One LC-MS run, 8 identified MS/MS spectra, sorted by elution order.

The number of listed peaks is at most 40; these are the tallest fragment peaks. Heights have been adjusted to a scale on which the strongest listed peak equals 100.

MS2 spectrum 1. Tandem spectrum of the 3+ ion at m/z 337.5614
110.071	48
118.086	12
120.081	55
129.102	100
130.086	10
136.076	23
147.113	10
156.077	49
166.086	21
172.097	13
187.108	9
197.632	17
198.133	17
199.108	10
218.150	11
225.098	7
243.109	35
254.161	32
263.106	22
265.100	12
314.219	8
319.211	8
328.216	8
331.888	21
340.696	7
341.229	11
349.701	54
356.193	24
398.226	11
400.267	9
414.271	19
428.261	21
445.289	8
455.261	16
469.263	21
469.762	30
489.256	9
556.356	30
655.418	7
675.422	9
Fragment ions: 147.113 [y1], 218.150 [y2], 414.271 [y4], 655.418 [y6], 129.102 [y1-H2O], 130.086 [y1-NH3], 331.888 [precursor-NH3+++]
Sequences that fit:
- KVKIQPVAK (90%)
PTMs: none; Calculated mass: 1009.6648 Da; Protein: Enhancer of mRNA-decapping protein 4 (EDC4, Q6P2E9); Location: 117-125

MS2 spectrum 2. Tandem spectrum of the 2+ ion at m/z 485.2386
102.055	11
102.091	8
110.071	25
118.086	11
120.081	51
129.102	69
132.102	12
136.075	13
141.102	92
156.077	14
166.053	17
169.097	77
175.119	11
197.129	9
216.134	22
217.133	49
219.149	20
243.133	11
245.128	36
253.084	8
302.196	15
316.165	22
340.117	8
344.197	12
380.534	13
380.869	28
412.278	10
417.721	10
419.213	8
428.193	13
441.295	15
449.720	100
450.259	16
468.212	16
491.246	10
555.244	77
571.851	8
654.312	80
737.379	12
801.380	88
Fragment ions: 166.053 [y1], 253.084 [y2], 340.117 [y3], 468.212 [y4], 555.244 [y5], 654.312 [y6], 801.380 [y7], 449.720 [y8++], 169.097 [b2], 316.165 [b3], 102.055 [y1-CH4SO], 491.246 [y5-CH4SO], 737.379 [y7-CH4SO], 417.721 [y8-CH4SO++], 141.102 [a2], 216.134 [internal-SK], 217.133 [internal-PF-CO], 245.128 [internal-PF], 344.197 [internal-PFV], 120.081 [immonium F]
Sequences that fit:
- APFVSKSSM[+15.9949] (99%)
PTMs: oxidation on M9; Calculated mass: 968.4637 Da; Protein: Uncharacterized protein FLJ45252 (Q6ZSR9); Location: 146-154

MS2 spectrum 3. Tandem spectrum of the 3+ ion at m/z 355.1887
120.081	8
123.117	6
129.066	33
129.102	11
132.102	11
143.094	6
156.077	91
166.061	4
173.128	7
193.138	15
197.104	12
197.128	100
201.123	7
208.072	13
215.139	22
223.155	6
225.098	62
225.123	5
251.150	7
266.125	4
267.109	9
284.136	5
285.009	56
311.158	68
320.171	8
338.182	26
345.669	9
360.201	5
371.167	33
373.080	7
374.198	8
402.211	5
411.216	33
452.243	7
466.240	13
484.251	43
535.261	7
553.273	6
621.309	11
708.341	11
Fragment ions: 156.077 [y1], 284.136 [y2], 371.167 [y3], 484.251 [y4], 621.309 [y5], 311.158 [y5++], 708.341 [y6], 411.216 [y7++], 266.125 [y2-H2O], 267.109 [y2-NH3], 466.240 [y4-H2O], 345.669 [y6-H2O++], 402.211 [y7-H2O++], 225.123 [b2-H2O], 215.139 [a2], 173.128 [internal-IS-CO], 197.104 [internal-SH-CO], 201.123 [internal-IS], 223.155 [internal-HI-CO], 225.098 [internal-SH], 251.150 [internal-HI], 320.171 [internal-ISH-H2O], 338.182 [internal-ISH]
Sequences that fit:
- EIISHISQH (99%)
PTMs: none; Calculated mass: 1062.5458 Da; Protein: Structural maintenance of chromosomes flexible hinge domain-containing protein 1 (SMCHD1, A6NHR9); Location: 760-768

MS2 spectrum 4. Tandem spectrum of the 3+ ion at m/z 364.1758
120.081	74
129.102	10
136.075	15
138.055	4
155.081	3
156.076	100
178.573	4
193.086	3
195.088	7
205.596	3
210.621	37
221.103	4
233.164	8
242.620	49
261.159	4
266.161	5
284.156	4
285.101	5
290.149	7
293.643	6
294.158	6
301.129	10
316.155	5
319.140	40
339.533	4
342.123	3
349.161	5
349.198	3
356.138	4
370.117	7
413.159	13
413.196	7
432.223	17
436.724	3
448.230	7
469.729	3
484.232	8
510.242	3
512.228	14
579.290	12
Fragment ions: 156.076 [y1], 319.140 [y2], 432.223 [y3], 579.290 [y4], 290.149 [y4++], 436.724 [y7++], 510.242 [y8++], 356.138 [b3], 178.573 [b3++], 413.159 [b4], 512.228 [b5], 301.129 [y2-H2O], 155.081 [b2-CH4SO], 349.161 [b4-CH4SO], 448.230 [b5-CH4SO], 484.232 [a5], 195.088 [internal-HG], 233.164 [internal-FL-CO], 261.159 [internal-FL], 285.101 [internal-M[+15.9949]H], 294.158 [internal-HGV], 342.123 [internal-M[+15.9949]HG], 120.081 [immonium F], 136.075 [immonium Y]
Sequences that fit:
- AM[+15.9949]HGVFLYH (99%)
PTMs: oxidation on M2; Calculated mass: 1089.5066 Da; Protein: Methionine synthase (MTR, Q99707); Location: 593-601

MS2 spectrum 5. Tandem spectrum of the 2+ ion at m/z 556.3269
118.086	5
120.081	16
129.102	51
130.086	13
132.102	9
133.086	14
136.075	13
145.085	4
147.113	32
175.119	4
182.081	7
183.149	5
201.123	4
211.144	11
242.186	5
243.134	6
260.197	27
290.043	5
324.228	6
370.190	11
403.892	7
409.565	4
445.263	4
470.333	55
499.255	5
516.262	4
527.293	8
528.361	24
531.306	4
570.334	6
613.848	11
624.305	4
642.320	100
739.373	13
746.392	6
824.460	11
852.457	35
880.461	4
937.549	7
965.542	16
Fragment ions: 147.113 [y1], 260.197 [y2], 470.333 [y4], 527.293 [b5], 642.320 [b6], 739.373 [b7], 370.190 [b7++], 852.457 [b8], 965.542 [b9], 129.102 [y1-H2O], 130.086 [y1-NH3], 242.186 [y2-H2O], 624.305 [b6-H2O], 824.460 [a8], 937.549 [a9], 183.149 [internal-PL-CO], 211.144 [internal-PL], 324.228 [internal-PLL]
Sequences that fit:
- ALRADDPLLK (99%)
PTMs: none; Calculated mass: 1110.6397 Da; Protein: m7GpppX diphosphatase (DCPS, Q96C86); Location: 320-329

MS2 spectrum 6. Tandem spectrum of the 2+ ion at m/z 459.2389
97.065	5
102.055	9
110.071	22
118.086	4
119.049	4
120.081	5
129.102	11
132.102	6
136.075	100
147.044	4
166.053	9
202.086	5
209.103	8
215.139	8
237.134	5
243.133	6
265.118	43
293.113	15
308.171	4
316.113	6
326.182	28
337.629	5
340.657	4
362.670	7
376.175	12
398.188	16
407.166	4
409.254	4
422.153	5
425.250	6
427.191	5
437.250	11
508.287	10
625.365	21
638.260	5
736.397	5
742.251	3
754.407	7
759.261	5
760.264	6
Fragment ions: 118.086 [y1], 326.182 [y3], 425.250 [y4], 625.365 [y6], 754.407 [y7], 293.113 [b2], 308.171 [y3-H2O], 736.397 [y7-H2O], 265.118 [a2], 209.103 [internal-HA], 237.134 [internal-VH], 437.250 [internal-SLVH], 102.055 [immonium E], 110.071 [immonium H], 136.075 [immonium Y]
Sequences that fit:
- YESLVHAV (99%)
PTMs: none; Calculated mass: 916.4654 Da; Protein: Peroxisomal membrane protein PMP34 (SLC25A17, O43808); Location: 7-14

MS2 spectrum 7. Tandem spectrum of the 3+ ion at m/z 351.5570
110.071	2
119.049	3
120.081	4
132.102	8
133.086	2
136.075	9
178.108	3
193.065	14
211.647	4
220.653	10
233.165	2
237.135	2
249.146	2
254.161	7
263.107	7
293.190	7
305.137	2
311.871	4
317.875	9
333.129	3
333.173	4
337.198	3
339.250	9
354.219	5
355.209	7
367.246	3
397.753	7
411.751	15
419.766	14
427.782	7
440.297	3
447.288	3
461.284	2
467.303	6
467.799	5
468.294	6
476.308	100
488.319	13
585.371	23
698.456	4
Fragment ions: 132.102 [y1], 488.319 [y4], 585.371 [y5], 293.190 [y5++], 698.456 [y6], 427.782 [y7++], 476.308 [y8++], 317.875 [y8+++], 355.209 [b3], 178.108 [b3++], 468.294 [b4], 461.284 [b8++], 467.303 [y8-H2O++], 467.799 [y8-NH3++], 337.198 [b3-H2O], 440.297 [a4], 254.161 [internal-PR], 367.246 [internal-PRI]
Sequences that fit:
- TPRIPSRLL (99%)
PTMs: none; Calculated mass: 1051.6502 Da; Protein: Ephrin-A5 (EFNA5, P52803); Location: 207-215

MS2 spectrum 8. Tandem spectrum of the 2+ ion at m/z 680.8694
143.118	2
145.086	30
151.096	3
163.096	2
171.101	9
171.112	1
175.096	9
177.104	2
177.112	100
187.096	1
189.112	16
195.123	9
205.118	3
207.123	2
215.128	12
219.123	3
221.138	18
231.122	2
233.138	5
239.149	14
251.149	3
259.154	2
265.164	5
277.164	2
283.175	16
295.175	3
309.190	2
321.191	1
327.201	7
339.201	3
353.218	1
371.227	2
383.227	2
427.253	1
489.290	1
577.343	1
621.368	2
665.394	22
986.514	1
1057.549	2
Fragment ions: 205.118 [y2], 171.112 [b2], 371.227 [b4], 986.514 [b10], 1057.549 [b11], 353.218 [b4-H2O], 143.118 [a2]
Sequences that fit:
- AVTVETLSGQAVVS (90%)
PTMs: none; Calculated mass: 1359.7246 Da; Protein: Low-density lipoprotein receptor-related protein 10 (LRP10, Q7Z4F1); Location: 273-286

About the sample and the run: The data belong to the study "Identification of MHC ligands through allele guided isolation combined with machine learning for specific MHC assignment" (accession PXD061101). The sample material stems from Homo sapiens. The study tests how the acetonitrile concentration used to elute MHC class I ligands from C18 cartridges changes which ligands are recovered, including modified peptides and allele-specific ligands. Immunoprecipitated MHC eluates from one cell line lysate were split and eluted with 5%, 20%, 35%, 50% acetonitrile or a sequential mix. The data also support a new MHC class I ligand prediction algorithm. Undigested sample; no protease applied. Acquisition details: instrument Q Exactive, fragmentation HCD.